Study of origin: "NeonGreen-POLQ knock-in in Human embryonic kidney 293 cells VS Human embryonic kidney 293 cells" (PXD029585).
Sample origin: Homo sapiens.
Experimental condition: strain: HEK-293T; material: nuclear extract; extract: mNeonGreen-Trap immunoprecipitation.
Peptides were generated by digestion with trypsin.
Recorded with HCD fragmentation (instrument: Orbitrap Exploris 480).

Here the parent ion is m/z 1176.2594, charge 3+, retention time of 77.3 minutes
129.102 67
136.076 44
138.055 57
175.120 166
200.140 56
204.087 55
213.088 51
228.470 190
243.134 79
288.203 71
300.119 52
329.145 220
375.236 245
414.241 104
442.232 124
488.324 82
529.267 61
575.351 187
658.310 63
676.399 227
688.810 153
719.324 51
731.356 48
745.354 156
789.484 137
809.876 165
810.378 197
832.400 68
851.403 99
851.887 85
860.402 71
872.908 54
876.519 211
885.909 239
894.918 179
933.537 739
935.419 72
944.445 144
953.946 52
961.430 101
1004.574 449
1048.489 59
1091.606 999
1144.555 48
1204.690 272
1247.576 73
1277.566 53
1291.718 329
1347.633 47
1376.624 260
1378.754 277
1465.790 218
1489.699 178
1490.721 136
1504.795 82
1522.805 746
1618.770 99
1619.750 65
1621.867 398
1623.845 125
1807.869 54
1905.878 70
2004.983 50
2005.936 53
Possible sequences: {"VDNISESTDKSAEIETSVVGSSSISAGSLTSLSLR": 0.99}
Elemental formula: C145H248N40O61
Error: +0.9 ppm
Matched intensity: 81%
Bond coverage: 26 of 34
From protein: PHD finger protein 3 (PHF3, Q92576)
Taxon: Homo sapiens
Residues the ladder does not order: V1-N3, S7-A12, S17-V18
Annotated peaks:
m/z 1091.606: y11
m/z 1522.805: y16
m/z 933.537: y9
m/z 1004.574: y10
m/z 1621.867: y17
m/z 1291.718: y13
m/z 1378.754: y14
m/z 1204.690: y12
m/z 1376.624: b13
m/z 375.236: y3
m/z 676.399: y6
m/z 329.145: b3
m/z 1465.790: y15
m/z 876.519: y8
m/z 810.378: b15++ 13C
m/z 575.351: y5
m/z 894.918: b17-H2O++
m/z 1489.699: b14
m/z 175.120: y1
m/z 809.876: b15++
m/z 745.354: b14++
m/z 688.810: b13++
m/z 944.445: b18-H2O++
m/z 789.484: y7
m/z 442.232: b4
m/z 851.403: b16-H2O++
m/z 1618.770: b15
m/z 851.887: b16-NH3++
m/z 488.324: y4
m/z 1504.795: y16-H2O
m/z 243.134: EI internal
m/z 1247.576: b12
m/z 860.402: b16++
m/z 288.203: y2
m/z 1905.878: b18
m/z 658.310: b6
m/z 529.267: b5
m/z 2004.983: b19